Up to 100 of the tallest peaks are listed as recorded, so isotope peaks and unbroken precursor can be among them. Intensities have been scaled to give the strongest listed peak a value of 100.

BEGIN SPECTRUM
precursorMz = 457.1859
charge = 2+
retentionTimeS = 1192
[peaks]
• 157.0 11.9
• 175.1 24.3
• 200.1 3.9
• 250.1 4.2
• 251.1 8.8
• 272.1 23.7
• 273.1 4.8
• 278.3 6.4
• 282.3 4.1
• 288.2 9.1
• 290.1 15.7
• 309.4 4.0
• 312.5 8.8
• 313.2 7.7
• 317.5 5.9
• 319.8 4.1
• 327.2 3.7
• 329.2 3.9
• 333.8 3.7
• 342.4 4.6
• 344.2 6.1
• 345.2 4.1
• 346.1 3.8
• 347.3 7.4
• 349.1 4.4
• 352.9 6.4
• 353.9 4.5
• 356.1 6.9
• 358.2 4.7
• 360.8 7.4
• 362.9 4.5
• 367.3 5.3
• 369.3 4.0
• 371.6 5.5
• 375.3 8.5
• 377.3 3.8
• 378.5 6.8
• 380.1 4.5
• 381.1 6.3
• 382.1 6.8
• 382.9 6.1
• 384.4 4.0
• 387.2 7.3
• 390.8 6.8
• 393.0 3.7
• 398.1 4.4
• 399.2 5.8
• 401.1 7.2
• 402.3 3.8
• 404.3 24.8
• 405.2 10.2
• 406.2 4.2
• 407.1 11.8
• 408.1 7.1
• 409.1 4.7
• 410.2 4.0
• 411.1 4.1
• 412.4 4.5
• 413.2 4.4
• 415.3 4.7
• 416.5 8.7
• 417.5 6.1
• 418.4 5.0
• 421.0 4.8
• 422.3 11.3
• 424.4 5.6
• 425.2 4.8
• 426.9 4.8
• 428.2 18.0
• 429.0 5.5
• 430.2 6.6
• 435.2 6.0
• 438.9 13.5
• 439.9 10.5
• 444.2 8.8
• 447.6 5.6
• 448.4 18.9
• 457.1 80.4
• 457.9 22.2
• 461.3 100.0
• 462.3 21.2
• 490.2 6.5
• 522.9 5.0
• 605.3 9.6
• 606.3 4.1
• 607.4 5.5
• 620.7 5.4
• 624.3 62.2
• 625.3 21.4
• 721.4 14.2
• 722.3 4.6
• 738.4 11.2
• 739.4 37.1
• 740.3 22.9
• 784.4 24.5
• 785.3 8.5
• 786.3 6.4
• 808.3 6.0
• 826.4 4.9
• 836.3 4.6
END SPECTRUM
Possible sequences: {"SSN(deam)YGGGDR": "95%"}
Theoretical neutral mass: 912.3573 Da | Precursor error: -0.1 ppm | Share of listed intensity explained: 43% | Backbone bonds with an ion: 6 of 8 | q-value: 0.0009 | Residues whose order the peaks leave open: G7-R9
Ion assignments: b(2)-18 at 157.0 | b(2) or y(1) at 175.1 | b(3)-18 at 272.1 | b(3) or y(2) at 290.1 | y(3)-18 at 329.2 | y(3) at 347.3 | y(4)-17 at 387.2 | y(4) at 404.3 | b(4)-18 at 435.2 | y(5)-17 at 444.2 | prec-18^2 at 448.4 | y(5) at 461.3 | y(5) iso1 at 462.3 | y(6) at 624.3 | y(6) iso1 at 625.3 | y(7)-18 or b(8)-18 at 721.4 | y(7) at 739.4 | y(7) iso1 at 740.3 | y(8)-18 at 808.3 | y(8) at 826.4

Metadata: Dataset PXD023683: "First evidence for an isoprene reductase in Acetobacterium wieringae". Experimental condition: organism: enrichment culture (Acetobacterium wieringae and Comamonas sp.); material: cells; medium: H2/bicarbonate minimal medium; treatment: isoprene; time: 10 days. Digestion protease: trypsin. MS instrument: Orbitrap Fusion Lumos | fragmentation: HCD. Expect fragment mass errors of up to 0.5 m/z.